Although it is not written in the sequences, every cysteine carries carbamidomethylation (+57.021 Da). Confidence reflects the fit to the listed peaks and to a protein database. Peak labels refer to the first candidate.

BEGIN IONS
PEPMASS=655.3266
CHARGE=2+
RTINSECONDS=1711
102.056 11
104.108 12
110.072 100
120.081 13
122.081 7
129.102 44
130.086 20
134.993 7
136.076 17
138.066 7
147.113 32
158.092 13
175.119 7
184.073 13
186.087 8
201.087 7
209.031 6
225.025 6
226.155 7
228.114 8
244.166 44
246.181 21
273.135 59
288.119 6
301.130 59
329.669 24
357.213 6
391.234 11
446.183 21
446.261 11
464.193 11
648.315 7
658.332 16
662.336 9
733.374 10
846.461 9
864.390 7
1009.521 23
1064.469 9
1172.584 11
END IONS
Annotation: 110.072 is immonium H; 273.135 is a2; 301.130 is b2; 129.102 is y1-H2O; 147.113 is y1; 1009.521 is y9; 246.181 is y2; 446.183 is b3-H2O; 130.086 is y1-NH3; 136.076 is immonium Y; 446.261 is y4; 102.056 is immonium E; 1172.584 is y10; 464.193 is b3; 733.374 is y7; 1064.469 is b9; 846.461 is y8; 662.336 is y6; 864.390 is b7; 648.315 is b5; 201.087 is int(EA); 288.119 is int(ASE); 357.213 is y3-H2O
Putative peptide: HYYLASEAEVK (99%)
PTMs: none
Formula: C60H88N14O19
Calculated mass: 1308.6350 Da
Bonds covered: 8 of 10
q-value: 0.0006
Stretches of unproven order: S6-E7, A8-E9

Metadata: Sample: Macrostomum lignano. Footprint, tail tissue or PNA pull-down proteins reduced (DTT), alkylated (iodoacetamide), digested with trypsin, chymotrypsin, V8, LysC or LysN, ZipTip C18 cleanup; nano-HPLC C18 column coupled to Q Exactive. Recorded for this sample: strain: DV1. Protease for the digest: trypsin. Spectra from Q Exactive, fragmentation method HCD.